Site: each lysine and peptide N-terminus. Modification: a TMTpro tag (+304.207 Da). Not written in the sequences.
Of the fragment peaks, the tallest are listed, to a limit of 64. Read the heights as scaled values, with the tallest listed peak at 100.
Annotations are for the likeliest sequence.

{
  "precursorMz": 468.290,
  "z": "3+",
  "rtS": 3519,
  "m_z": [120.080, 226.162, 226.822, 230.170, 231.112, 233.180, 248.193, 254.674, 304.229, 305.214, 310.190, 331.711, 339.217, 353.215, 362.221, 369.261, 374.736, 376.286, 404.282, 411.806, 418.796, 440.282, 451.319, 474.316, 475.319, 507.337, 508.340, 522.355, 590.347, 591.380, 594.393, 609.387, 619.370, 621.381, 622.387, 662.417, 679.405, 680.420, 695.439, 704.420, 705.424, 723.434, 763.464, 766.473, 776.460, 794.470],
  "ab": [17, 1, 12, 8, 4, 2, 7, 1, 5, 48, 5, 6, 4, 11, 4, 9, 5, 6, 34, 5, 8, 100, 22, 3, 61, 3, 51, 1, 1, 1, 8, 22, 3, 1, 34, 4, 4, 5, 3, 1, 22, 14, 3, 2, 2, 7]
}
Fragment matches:
mz,ion
451.319,y1 +K
226.162,y1++
508.340,y2 +G
254.674,y2++
609.387,y3 +T
680.420,y4 +A
404.282,b1 +V
475.319,b2 +A
622.387,b3 +F
723.434,b4 +T
794.470,b5 +A
591.380,y3-H2O
662.417,y4-H2O
331.711,y4-H2O++
763.464,y5-H2O
705.424,b4-H2O
776.460,b5-H2O
376.286,a1
594.393,a3
695.439,a4
766.473,a5
120.080,immonium F
305.214,intact tag
Sequence: VAFTATGK
Confidence: 0.99
Elemental formula: C52[13C]14H109N11[15N]4O17
Theoretical neutral mass: 1401.8477 Da
Share of listed intensity explained: 64%
Bond coverage: 7 of 7
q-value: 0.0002
Protein match: YceI protein (yceI, Q6MP59)
Position in protein: 152-159
Species: Bdellovibrio bacteriovorus
Precursor neutral mass: 1401.848 Da
Order not shown by the fragments: none

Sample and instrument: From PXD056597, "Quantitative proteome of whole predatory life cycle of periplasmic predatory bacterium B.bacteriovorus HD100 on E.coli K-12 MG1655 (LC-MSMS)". Derived from Bdellovibrio bacteriovorus HD100. Conditions of this sample: strain: HD100 and K-12 MG1655; material: cell pellet; genotype: wild type; medium: Ca/HEPES buffer. Enzyme used for proteolysis: trypsin. Analysis was carried out on Orbitrap Fusion Lumos.